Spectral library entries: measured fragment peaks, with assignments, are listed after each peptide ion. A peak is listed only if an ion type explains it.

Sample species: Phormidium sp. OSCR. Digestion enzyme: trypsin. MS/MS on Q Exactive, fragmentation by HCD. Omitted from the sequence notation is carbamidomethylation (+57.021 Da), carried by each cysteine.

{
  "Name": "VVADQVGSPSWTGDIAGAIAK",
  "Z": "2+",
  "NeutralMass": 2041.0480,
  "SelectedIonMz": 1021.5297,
  "peak_mz": [147.112, 171.149, 187.071, 199.144, 218.150, 228.134, 244.092, 270.180, 285.155, 286.139, 315.130, 331.234, 343.160, 385.208, 414.196, 459.293, 485.270, 495.256, 496.238, 513.267, 530.329, 594.323, 612.332, 643.415, 644.268, 669.355, 738.381, 756.387, 815.464, 916.508, 1013.009, 1102.585, 1189.622, 1286.673, 1373.709, 1412.729, 1430.724, 1529.783],
  "intensity": [5, 16, 3, 20, 12, 8, 15, 7, 7, 7, 24, 9, 17, 11, 27, 14, 6, 8, 10, 36, 18, 7, 15, 12, 3, 3, 10, 8, 11, 19, 6, 7, 7, 100, 22, 10, 78, 16],
  "annotation": ["y1", "a2", "int AD", "b2", "y2", "int QV", "int DQ", "b3", "int QVG", "int VAD", "int ADQ", "y3", "int DQV", "b4", "int VADQ", "y5", "a5", "b5-H2O", "b5-NH3", "b5", "y6", "b6-H2O", "b6", "y7", "int PSWTGD", "b7", "b8-H2O", "b8", "y9", "y10", "precursor-NH3++", "y11", "y12", "y13", "y14", "y15-H2O", "y15", "y16"]
}
Estimated confidence: 99%

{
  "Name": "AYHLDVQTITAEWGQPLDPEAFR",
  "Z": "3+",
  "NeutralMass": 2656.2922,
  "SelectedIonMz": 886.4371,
  "peak_mz": [136.075, 159.091, 173.091, 175.118, 183.149, 185.091, 186.087, 187.143, 201.086, 211.143, 213.086, 215.138, 227.101, 228.133, 322.187, 326.171, 372.164, 393.223, 455.724, 472.745, 562.782, 600.274, 619.318, 699.342, 734.346, 827.401, 910.434, 928.453, 944.479, 1023.511, 1041.535, 1124.567, 1129.560, 1315.636, 1342.663],
  "intensity": [25, 49, 8, 21, 12, 7, 7, 6, 3, 7, 6, 7, 4, 3, 3, 15, 14, 8, 4, 7, 4, 8, 100, 15, 9, 11, 12, 11, 54, 8, 8, 7, 20, 4, 16],
  "annotation": ["Y immonium", "W immonium", "int TA", "y1", "int PL-CO", "int DP-CO", "int GQ", "int TI-CO", "int AE", "int PL", "int DP", "int TI", "int PE", "int VQ", "y2", "int PLD", "b3", "y3", "b8-H2O++", "y8++", "b10-H2O++", "b5", "y5", "b6", "y6", "b7", "b8-H2O", "b8", "y8", "b9-H2O", "b9", "b10-H2O", "y10", "y11", "b12"]
}
Estimated confidence: 99%

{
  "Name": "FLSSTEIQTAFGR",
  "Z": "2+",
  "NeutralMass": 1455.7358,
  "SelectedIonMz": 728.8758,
  "peak_mz": [120.081, 175.119, 189.086, 201.125, 232.141, 233.166, 261.160, 348.196, 379.207, 450.248, 551.295, 679.350, 792.437, 921.472, 1109.560, 1178.577, 1196.591],
  "intensity": [92, 5, 3, 8, 18, 100, 31, 5, 13, 8, 30, 27, 31, 24, 7, 5, 61],
  "annotation": ["F immonium", "y1", "int ST", "int LS", "y2", "a2", "b2", "b3", "y3", "y4", "y5", "y6", "y7", "y8", "y10", "y11-H2O", "y11"]
}
Estimated confidence: 99%

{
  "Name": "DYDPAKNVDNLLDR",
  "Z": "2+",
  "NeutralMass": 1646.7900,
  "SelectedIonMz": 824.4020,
  "peak_mz": [136.076, 141.102, 169.096, 175.119, 200.138, 213.086, 251.102, 279.097, 284.124, 290.146, 297.191, 394.123, 403.229, 411.234, 412.219, 491.174, 510.303, 543.798, 562.215, 579.317, 619.329, 625.328, 627.843, 630.355, 685.359, 745.379, 766.886, 815.390, 815.889, 844.449, 941.464, 958.494, 1018.444, 1086.584, 1157.623, 1254.678, 1369.711, 1473.694],
  "intensity": [2, 2, 9, 37, 7, 3, 28, 13, 8, 7, 28, 16, 5, 6, 6, 6, 3, 9, 2, 2, 8, 7, 100, 35, 9, 18, 16, 3, 13, 19, 2, 61, 9, 17, 7, 19, 3, 3],
  "annotation": ["Y immonium", "int PA-CO", "int PA", "y1", "int AK", "int DP", "a2", "b2", "int DPA", "y2", "int PAK", "b3", "y3", "int PAKN", "int DPAK", "b4", "int PAKNV", "y9++", "b5", "y10++", "y11-NH3++", "int PAKNVD", "y11++", "y5", "y12++", "y6", "y13++", "precursor-H2O++", "precursor-NH3++", "y7", "y8-NH3", "y8", "b9", "y9", "y10", "y11", "y12", "b13"]
}
Estimated confidence: 99%